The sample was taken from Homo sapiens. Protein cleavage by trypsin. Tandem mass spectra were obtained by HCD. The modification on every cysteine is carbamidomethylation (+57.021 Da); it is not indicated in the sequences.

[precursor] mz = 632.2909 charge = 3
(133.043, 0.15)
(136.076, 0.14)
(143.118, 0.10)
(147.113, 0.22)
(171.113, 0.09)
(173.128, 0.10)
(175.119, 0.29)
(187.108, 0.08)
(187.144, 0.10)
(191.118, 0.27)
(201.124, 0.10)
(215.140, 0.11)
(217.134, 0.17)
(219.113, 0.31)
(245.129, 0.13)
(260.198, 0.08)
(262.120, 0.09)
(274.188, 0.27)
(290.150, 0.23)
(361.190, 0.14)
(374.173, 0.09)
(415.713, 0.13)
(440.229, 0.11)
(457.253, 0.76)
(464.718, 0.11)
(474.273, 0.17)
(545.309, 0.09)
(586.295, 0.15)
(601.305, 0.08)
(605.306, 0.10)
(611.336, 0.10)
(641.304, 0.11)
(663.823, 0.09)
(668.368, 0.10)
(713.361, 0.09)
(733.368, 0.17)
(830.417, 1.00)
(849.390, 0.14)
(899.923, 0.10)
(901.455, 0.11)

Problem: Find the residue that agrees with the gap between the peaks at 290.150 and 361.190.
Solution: The two peaks differ by 71.040; this matches alanine (A), residue mass 71.037.

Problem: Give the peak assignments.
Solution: 175.119 -> y1+ +R, 457.253 -> y4+ +PGQ, 586.295 -> y5+ +E, 733.368 -> y6+ +F, 830.417 -> y7+ +P, 415.713 -> y7++, 901.455 -> y8+ +A, 219.113 -> b2+ +AF, 290.150 -> b3+ +A, 361.190 -> b4+ +A, 474.273 -> b5+ +L, 545.309 -> b6+ +A, 440.229 -> y4-NH3+, 191.118 -> a2+, 217.134 -> internal-PF-CO, 245.129 -> internal-PF, 374.173 -> internal-PFE, 133.043 -> imm C(cam)

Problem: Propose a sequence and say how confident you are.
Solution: AFAALAECCAPFEPGQR
Estimated confidence: 99%